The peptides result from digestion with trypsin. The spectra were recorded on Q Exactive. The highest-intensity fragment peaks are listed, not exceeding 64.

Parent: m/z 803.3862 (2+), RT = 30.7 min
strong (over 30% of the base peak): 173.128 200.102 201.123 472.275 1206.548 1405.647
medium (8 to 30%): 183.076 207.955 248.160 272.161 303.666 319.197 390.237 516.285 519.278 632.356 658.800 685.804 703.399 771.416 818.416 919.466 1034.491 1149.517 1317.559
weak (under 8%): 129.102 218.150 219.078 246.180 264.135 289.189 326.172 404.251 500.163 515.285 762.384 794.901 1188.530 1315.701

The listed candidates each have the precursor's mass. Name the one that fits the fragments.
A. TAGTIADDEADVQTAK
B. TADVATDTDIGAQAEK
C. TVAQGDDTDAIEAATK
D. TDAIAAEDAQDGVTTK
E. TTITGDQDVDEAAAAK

C.

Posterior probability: 99%
Annotated peaks: y12 1206.55; a2 173.13; b2 201.12; y14 1405.65; internal-AQ 200.10; y5 519.28; y13-H2O++ 658.80; y4 390.24; y13-NH3 1317.56; y10 1034.49; y9 919.47; b3 272.16; y7 703.40; y11 1149.52; y8 818.42; y3 319.20; y6 632.36; y2 248.16; y1-H2O 129.10; y12-H2O 1188.53